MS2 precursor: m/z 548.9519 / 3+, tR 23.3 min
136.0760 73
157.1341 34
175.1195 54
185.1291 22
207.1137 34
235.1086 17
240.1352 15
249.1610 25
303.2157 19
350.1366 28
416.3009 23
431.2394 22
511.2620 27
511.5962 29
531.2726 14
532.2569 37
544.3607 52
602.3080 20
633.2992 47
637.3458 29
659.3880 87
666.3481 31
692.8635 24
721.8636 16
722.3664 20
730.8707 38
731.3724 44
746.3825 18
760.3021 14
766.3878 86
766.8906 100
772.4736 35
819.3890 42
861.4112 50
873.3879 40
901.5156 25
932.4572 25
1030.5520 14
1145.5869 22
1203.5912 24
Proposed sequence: IAEK[Carboxymethyl]DEEIDQLKR
Reliability: leaning
Could also be: none
Observed mass: 1643.834 Da
Marked peaks: y12++ iso1 (766.8906) | y5 (659.3880) | y12++ (766.3878) | y1 (175.1195) | y4 (544.3607) | y11++ iso1 (731.3724) | b7 (873.3879) | y11++ (730.8707) | y6 (772.4736) | a2 (157.1341) | y10++ (666.3481) | y12+++ iso1 (511.5962) | y12+++ (511.2620) | y7 (901.5156) | y3 (416.3009) | b2 (185.1291) | y9 (1145.5869) | y11-H2O++ iso1 (722.3664) | y2 (303.2157) | y11-H2O++ (721.8636) | y8 (1030.5520)

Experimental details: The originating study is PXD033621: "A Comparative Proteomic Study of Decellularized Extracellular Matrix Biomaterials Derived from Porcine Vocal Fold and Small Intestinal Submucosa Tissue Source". Organism: Sus scrofa. The protein sample was treated with trypsin for digestion. Spectra were acquired on Orbitrap Fusion.